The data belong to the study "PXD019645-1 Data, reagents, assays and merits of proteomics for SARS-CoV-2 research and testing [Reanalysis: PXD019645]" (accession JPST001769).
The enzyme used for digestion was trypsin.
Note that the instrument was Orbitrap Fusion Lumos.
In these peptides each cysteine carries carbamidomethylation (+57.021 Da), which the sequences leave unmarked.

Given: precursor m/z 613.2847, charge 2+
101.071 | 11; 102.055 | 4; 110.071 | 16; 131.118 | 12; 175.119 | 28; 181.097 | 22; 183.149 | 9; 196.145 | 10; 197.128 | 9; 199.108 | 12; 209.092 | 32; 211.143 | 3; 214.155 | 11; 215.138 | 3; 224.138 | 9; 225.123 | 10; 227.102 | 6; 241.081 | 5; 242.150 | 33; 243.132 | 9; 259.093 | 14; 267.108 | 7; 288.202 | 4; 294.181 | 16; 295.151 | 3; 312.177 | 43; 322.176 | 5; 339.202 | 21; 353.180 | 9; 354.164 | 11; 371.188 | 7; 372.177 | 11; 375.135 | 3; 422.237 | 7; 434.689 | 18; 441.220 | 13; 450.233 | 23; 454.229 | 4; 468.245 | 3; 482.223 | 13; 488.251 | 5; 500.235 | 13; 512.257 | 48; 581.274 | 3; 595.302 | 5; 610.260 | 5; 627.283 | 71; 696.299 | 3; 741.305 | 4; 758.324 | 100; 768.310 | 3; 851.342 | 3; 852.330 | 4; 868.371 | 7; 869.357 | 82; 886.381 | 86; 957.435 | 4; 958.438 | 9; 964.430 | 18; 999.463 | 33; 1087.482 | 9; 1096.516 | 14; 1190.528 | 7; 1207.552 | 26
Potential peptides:
1. EPIQMDAEHR	0.99
Mods: none; Molecular formula: C50H80N16O18S; Theoretical neutral mass: 1224.5557 Da; Error: -0.7 ppm; Share of listed intensity explained: 73%; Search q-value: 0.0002; Observed mass: 1224.555 Da
Assigned peaks: Imm-Q (101.071); a1 (102.055); Imm-H (110.071); y1 (175.119); internal PI-CO (183.149); a2 (199.108); b2-H2O (209.092); internal PI (211.143); internal IQ-CO (214.155); b2 (227.102); internal IQ (242.150); internal EH (267.108); y2-NH3 (295.151); y2 (312.177); b3-H2O (322.176); internal PIQ (339.202); internal QMD (375.135); y7-H2O(2+) (434.689); y3 (441.220); b4-H2O (450.233); b4 (468.245); y8(2+) (500.235); y4 (512.257); b5-H2O (581.274); y5-NH3 (610.260); y5 (627.283); b6-H2O (696.299); y6 (758.324); y7-H2O (868.371); y7-NH3 (869.357); y7 (886.381); y8 (999.463); y9 (1096.516)